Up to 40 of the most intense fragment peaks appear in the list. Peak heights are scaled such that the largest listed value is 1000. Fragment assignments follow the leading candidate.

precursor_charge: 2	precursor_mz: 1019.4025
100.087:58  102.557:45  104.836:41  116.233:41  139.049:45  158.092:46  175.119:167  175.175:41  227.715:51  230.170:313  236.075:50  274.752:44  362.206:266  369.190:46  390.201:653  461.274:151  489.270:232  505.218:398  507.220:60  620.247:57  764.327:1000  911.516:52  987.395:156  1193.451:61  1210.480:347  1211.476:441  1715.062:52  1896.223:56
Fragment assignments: 175.119 [y1] | 390.201 [b1] | 489.270 [b2] | 764.327 [b4] | 158.092 [y1-17] | 505.218 [y4-64] | 620.247 [y5-64] | 1210.480 [y11-64] | 362.206 [a1] | 461.274 [a2] | 230.170 [cleaved tag] | 1211.476 [y11-64 13C]
Putative IDs:
1. [+229.1629]-C[+57.0215]VC[+57.0215]DPGYSGEDC[+57.0215]SM[+15.9949]R | good
Formula: C76[13C]4H125N22[15N]O31S4
Intensity explained: 82%
Backbone bonds with an ion: 4 of 14
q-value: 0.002

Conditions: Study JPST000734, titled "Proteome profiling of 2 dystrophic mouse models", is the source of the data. This sample is of Mus musculus origin. Sample conditions: strain: C57BL/6 background; material: tibialis anterior muscle; health: mixed: healthy and Duchenne muscular dystrophy models; multiplexed genotypes: wild type, mdx, mdx52 (3 mice each); fraction: IEF fraction 08. Digestion enzyme: trypsin. Which instrument and fragmentation? Q Exactive and HCD.